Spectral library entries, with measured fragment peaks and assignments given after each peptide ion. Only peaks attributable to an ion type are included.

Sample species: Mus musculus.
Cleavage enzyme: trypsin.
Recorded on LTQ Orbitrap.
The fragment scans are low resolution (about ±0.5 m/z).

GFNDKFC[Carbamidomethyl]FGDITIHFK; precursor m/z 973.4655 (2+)
m/z = 431.33, height = 493, assignment = y3
m/z = 432.40, height = 97, assignment = y3 M+1
m/z = 434.19, height = 147, assignment = b4
m/z = 544.35, height = 173, assignment = b5-H2O or y4
m/z = 562.36, height = 148, assignment = b5
m/z = 645.52, height = 406, assignment = y5
m/z = 646.43, height = 107, assignment = y5 M+1
m/z = 691.43, height = 187, assignment = b6-H2O
m/z = 709.49, height = 474, assignment = b6
m/z = 710.50, height = 200, assignment = b6 M+1
m/z = 869.48, height = 237, assignment = b7
m/z = 870.45, height = 132, assignment = b7 M+1
m/z = 871.82, height = 439, assignment = y14^2
m/z = 873.56, height = 176, assignment = y7
m/z = 930.62, height = 589, assignment = y8
m/z = 931.67, height = 289, assignment = y8 M+1
m/z = 964.83, height = 331, assignment = precursor-H2O^2
m/z = 1016.54, height = 265, assignment = b8
m/z = 1017.59, height = 112, assignment = b8 M+1
m/z = 1077.68, height = 452, assignment = y9
m/z = 1078.69, height = 257, assignment = y9 M+1
m/z = 1188.57, height = 577, assignment = b10
m/z = 1189.58, height = 292, assignment = b10 M+1
m/z = 1220.69, height = 181, assignment = y10-NH3
m/z = 1221.71, height = 152, assignment = y10-NH3 M+1
m/z = 1237.72, height = 885, assignment = y10
m/z = 1238.75, height = 648, assignment = y10 M+1
m/z = 1301.67, height = 308, assignment = b11
m/z = 1302.73, height = 229, assignment = b11 M+1
m/z = 1384.82, height = 999, assignment = y11
m/z = 1385.82, height = 792, assignment = y11 M+1
m/z = 1402.70, height = 119, assignment = b12
m/z = 1403.70, height = 100, assignment = b12 M+1
m/z = 1498.73, height = 176, assignment = b13-NH3
m/z = 1499.82, height = 112, assignment = b13-NH3 M+1
m/z = 1515.75, height = 560, assignment = b13
m/z = 1516.74, height = 481, assignment = b13 M+1
m/z = 1652.88, height = 174, assignment = b14
Probability correct: 0.99